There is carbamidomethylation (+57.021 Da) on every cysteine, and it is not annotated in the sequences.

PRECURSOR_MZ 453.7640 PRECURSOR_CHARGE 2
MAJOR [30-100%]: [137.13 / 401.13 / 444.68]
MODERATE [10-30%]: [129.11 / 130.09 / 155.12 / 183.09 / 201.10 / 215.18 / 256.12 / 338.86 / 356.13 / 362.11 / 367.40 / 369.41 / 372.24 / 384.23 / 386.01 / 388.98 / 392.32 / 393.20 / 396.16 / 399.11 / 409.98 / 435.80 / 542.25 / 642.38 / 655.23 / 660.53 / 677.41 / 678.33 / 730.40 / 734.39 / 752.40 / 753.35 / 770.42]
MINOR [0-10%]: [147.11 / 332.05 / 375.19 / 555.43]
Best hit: K[Label:13C(6)15N(2)]QSEGLTK[Label:13C(6)15N(2)]
Assignment confidence: confident
Modifications: a heavy SILAC label on K1 and a heavy SILAC label on K8; Chemical formula: C25[13C]12H67N7[15N]4O14; Calculated mass: 905.5153 Da; Mass error: -2.0 ppm; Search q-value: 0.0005; Source protein: B-cell receptor-associated protein 31 (BCAP31, P51572); Taxon: Homo sapiens; Observed mass: 905.513 Da; Residues whose order the peaks leave open: E4-G5
Assignments: y1-H2O at 137.13 | y1 at 155.12 | y2 at 256.12 | y3 at 369.41 | parent-H2O²⁺ at 444.68 | y5 at 555.43 | y6 at 642.38 | b7-H2O at 734.39 | b7 at 752.40 | y7 at 770.42

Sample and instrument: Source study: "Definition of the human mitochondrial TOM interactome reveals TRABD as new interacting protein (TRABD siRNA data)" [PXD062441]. Material from Homo sapiens was analysed. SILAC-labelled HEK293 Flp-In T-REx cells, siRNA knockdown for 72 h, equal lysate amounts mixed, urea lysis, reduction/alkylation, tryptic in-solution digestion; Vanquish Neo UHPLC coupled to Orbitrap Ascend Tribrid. Experimental condition: strain: HEK293 Flp-In T-REx; material: whole cell lysate; medium: SILAC DMEM high glucose with 10% dialyzed FBS; time: 72 h after siRNA transfection; silac mix: TRABD siRNA versus non-targeting siRNA. Peptides were generated by digestion with trypsin. Mass spectrometer: Orbitrap Ascend. Fragmentation method: HCD. Fragment tolerance: 0.5 m/z.